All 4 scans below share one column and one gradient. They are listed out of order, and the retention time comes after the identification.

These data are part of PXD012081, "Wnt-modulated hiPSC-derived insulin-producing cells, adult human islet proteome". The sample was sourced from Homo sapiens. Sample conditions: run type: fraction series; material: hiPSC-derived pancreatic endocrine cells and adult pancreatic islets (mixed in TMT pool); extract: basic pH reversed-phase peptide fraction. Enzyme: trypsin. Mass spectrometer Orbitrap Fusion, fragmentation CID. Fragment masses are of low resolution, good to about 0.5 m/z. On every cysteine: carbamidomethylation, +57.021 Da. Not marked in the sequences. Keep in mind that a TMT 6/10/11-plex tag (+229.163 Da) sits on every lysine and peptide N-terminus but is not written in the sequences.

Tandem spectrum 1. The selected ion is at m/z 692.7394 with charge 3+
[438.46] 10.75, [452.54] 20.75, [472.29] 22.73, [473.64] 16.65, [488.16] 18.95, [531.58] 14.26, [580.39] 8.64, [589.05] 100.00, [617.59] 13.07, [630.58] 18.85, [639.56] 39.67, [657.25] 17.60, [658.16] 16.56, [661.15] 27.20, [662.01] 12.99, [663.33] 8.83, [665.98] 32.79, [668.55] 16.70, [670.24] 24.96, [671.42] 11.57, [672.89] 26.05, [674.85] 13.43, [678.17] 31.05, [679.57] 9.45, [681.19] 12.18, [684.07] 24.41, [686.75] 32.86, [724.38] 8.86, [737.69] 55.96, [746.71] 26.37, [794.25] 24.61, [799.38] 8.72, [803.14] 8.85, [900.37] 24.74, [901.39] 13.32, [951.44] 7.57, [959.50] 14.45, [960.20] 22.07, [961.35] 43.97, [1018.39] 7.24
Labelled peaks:
- y4, 472.29
- y7 +LTI, 799.38
- y8 +T, 900.37
- b4(2+), 452.54
- b6(2+) +AS, 531.58
- b7(2+) +D, 589.05
- b8(2+) +T, 639.56
- b10(2+) +LT, 746.71
- b11(2+) +I, 803.14
- b14(2+) +PLS, 951.44
- b8-18(2+), 630.58
- b10-18(2+), 737.69
- y8 13C, 901.39
Best hit: KTSQASDTLTIPLSR
Confidence: 99%
Retention time: 72.5 min

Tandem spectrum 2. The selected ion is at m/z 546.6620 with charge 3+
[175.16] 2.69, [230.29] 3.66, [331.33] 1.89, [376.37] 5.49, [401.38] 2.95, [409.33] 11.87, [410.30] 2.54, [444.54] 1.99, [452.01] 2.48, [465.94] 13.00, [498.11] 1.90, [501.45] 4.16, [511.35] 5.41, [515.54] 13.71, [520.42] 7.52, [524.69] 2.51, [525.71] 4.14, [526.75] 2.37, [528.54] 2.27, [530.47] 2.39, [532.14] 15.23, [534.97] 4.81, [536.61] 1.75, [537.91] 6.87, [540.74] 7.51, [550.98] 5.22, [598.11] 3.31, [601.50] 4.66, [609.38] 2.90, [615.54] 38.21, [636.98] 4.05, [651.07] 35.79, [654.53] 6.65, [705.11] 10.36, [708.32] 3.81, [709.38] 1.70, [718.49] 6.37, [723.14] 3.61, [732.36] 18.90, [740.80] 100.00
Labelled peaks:
- y1 +R, 175.16
- y3 +AY, 409.33
- y5 +AE, 609.38
- y6 +V, 708.32
- y9(2+) +IKE, 654.53
- b4(2+), 465.94
- b5(2+) +V, 515.54
- b6(2+) +A, 550.98
- b7(2+) +E, 615.54
- b8(2+) +A, 651.07
- b9(2+) +Y, 732.36
- y3 13C, 410.30
- y6 13C, 709.38
Best hit: TIKEVAEAYR
Confidence: 99%
Retention time: 52.6 min

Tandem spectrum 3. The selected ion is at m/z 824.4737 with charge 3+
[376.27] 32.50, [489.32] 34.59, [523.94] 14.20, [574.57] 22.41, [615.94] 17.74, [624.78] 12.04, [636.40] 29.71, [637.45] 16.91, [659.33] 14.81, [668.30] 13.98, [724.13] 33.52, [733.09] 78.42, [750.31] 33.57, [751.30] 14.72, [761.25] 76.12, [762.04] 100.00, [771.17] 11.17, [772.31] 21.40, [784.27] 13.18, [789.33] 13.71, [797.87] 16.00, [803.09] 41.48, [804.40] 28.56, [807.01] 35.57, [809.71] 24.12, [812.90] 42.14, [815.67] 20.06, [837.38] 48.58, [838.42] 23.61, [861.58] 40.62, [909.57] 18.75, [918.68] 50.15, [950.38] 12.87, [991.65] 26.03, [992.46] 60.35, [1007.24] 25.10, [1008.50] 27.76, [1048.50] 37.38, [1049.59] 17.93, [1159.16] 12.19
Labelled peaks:
- y1 +K, 376.27
- y2 +L, 489.32
- y3 +F, 636.40
- y4 +N, 750.31
- y5 +S, 837.38
- y6 +L, 950.38
- b6(2+), 523.94
- b7(2+) +T, 574.57
- b8(2+) +T, 624.78
- b9(2+) +S, 668.30
- b10(2+) +E, 733.09
- b11(2+) +G, 761.25
- b13(2+) +LS, 861.58
- b14(2+) +N, 918.68
- b15(2+) +F, 992.46
- b16(2+) +L, 1048.50
- b8-18(2+), 615.94
- b9-18(2+), 659.33
- b14-18(2+), 909.57
- y4 13C, 751.30
- y5 13C, 838.42
Best hit: KAASETTTSEGLSNFLK
Confidence: 99%
Retention time: 99.7 min

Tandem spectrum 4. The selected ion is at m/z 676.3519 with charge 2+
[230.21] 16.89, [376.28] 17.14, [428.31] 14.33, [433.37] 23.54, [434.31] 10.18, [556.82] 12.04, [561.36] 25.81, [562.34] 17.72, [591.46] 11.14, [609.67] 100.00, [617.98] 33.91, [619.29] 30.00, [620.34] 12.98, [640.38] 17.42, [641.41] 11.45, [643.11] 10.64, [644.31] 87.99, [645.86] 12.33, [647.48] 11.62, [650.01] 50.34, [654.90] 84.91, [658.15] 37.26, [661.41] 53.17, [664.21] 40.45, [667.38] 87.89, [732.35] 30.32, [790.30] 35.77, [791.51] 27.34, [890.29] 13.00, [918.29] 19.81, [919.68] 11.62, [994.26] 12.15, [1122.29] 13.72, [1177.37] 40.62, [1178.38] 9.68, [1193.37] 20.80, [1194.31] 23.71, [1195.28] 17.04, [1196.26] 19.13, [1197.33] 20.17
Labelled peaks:
- y9, 994.26
- b5, 619.29
- b6 +L, 732.35
- b7 +W, 918.29
- b10 +GSD, 1177.37
- precursor-18(2+), 667.38
- b10 13C, 1178.38
Best hit: GAGGFLWGSDR
Confidence: 95%
Retention time: 73.9 min